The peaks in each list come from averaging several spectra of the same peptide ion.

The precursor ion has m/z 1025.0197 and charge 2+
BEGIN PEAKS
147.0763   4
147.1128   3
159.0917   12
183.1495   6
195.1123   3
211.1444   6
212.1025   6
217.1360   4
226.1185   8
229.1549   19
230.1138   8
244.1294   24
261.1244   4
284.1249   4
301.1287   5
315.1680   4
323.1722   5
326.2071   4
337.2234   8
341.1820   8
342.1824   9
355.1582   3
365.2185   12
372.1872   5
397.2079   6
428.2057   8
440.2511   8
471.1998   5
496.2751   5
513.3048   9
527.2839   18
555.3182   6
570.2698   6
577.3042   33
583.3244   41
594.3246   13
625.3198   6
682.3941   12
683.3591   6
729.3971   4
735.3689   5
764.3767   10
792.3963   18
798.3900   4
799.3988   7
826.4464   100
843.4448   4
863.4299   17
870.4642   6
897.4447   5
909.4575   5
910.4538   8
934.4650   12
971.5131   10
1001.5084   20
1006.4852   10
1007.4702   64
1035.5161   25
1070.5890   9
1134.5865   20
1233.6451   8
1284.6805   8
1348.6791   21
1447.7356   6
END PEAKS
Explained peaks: y1 = 147.1128, Imm-W = 159.0917, TAA-H2O internal = 226.1185, TAA internal = 244.1294, NTV internal = 315.1680, y5-CH4SO = 513.3048, y5 = 577.3042, b6-H2O = 683.3591, y7 = 735.3689, y8 = 792.3963, b7-H2O = 798.3900, y9 = 863.4299, y10-CH4SO = 870.4642, b8-H2O = 897.4447, y10 = 934.4650, y11-CH4SO = 971.5131, y11 = 1035.5161, y12-CH4SO = 1070.5890, y12 = 1134.5865, y13 = 1233.6451, y14-CH4SO = 1284.6805, y14 = 1348.6791, y15 = 1447.7356
Peptide: LSWNTVDVVTAAGGTPVM(+15.99)SK
Conf.: confident
Could also be: none
Formula: C89H145N23O30S
Monoisotopic mass: 2048.0248 Da
Share of listed intensity explained: 36%
Bonds covered: 11 of 19
Protein match: Phosphomannomutase (manB, P24175)
Stretches of unproven order: L1-T5, G14-T15, P16-S19

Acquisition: The sample was prepared from Escherichia coli. Fragmented by HCD.